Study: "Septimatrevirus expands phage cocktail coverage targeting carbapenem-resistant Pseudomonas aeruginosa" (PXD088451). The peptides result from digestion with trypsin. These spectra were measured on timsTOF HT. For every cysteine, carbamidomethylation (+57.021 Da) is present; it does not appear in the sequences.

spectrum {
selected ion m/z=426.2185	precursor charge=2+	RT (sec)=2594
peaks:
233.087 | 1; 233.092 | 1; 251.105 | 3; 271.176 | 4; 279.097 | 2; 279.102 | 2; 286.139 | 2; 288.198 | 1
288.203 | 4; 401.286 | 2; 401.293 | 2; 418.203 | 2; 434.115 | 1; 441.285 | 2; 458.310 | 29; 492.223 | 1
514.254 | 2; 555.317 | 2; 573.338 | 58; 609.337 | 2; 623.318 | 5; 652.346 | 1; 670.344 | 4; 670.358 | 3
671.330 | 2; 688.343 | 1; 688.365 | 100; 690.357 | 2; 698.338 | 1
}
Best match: YDDGILR (almost certain, 99%)
Mods: none
Elemental formula: C37H58N10O13
Error: +4.7 ppm
Cleavages seen: 5 of 6
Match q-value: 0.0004
Neutral mass: 850.422 Da
Order taken from the database: L6-R7
What each peak is:
mz,ion
688.365,y6
573.338,y5
458.310,y4
288.203,y2
271.176,y2-NH3
251.105,a2
670.358,y6-H2O
555.317,y5-H2O
401.286,y3
286.139,internal DGI
279.097,b2
441.285,y4-NH3
671.330,y6-NH3